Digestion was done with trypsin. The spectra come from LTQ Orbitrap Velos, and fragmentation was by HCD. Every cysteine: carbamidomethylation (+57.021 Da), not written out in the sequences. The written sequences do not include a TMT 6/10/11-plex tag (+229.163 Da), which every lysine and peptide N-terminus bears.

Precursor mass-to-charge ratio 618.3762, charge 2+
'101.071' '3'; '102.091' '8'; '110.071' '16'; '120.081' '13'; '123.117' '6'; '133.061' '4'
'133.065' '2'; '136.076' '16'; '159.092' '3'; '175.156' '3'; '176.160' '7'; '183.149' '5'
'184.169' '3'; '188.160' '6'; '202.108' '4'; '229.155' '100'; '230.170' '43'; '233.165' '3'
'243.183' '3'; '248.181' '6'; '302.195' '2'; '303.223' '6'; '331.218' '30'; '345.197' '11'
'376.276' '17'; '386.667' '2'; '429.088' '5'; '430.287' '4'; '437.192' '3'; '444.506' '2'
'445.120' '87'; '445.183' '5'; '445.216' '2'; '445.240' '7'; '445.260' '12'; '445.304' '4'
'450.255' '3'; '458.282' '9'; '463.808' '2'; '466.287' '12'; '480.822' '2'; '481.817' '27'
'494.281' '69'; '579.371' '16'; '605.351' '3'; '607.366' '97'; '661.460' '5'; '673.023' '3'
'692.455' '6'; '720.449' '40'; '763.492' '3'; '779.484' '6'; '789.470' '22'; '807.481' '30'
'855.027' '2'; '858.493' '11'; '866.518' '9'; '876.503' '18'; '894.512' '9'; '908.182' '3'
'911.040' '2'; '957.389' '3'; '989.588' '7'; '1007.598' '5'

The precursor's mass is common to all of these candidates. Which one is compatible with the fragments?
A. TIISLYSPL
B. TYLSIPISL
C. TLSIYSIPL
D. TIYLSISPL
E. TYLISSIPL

Select E (TYLISSIPL).

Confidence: firm
Annotated peaks:
m/z 136.076: immonium Y
m/z 229.155: y2
m/z 230.170: cleaved tag
m/z 303.223: a1
m/z 331.218: b1
m/z 466.287: a2
m/z 494.281: b2
m/z 579.371: a3
m/z 607.366: b3
m/z 692.455: a4
m/z 720.449: b4
m/z 779.484: a5
m/z 789.470: b5-H2O
m/z 807.481: b5
m/z 866.518: a6
m/z 876.503: b6-H2O
m/z 894.512: b6
m/z 989.588: b7-H2O
m/z 1007.598: b7